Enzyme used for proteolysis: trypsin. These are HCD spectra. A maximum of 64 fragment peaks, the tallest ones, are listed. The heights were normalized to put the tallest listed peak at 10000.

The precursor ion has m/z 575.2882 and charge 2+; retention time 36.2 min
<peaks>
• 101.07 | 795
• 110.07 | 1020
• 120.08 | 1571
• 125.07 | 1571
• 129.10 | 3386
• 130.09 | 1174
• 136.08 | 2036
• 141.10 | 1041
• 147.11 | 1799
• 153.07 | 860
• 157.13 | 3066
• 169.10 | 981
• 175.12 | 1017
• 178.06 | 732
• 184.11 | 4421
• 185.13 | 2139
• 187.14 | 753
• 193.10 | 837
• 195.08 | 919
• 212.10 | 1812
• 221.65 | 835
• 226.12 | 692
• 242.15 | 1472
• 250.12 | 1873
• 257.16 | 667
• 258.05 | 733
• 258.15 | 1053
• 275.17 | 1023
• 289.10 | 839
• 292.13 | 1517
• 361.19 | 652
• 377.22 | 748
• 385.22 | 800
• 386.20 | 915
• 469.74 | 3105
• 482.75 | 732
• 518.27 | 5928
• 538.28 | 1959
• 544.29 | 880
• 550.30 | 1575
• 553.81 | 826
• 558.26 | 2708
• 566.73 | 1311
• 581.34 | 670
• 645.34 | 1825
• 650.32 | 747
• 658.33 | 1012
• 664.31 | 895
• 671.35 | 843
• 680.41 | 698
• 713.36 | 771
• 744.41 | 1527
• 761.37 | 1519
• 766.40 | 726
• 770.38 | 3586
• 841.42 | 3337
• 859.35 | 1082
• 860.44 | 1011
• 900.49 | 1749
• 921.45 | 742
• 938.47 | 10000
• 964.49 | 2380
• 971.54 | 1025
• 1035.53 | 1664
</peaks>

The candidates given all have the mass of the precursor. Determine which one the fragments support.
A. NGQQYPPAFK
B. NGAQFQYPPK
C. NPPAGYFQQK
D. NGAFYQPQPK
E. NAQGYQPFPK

C fits best. Count the b and y ions that match: 3 for A, 3 for B, 11 for C, 3 for D and 5 for E.

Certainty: almost certain
Assignments:
  147.11 y1
  275.17 y2
  550.30 y4
  713.36 y5
  770.38 y6
  841.42 y7
  938.47 y8
  469.74 y8^2+
  1035.53 y9
  518.27 y9^2+
  212.10 b2
  129.10 y1-18
  130.09 y1-17
  257.16 y2-18
  258.15 y2-17
  385.22 y3-18
  386.20 y3-17
  921.45 y8-17
  195.08 b2-17
  292.13 b3-17
  184.11 a2
  141.10 internal-PA-28
  169.10 internal-PA
  226.12 internal-PAG
  664.31 internal-PAGYFQ
  101.07 immonium Q
  120.08 immonium F
  136.08 immonium Y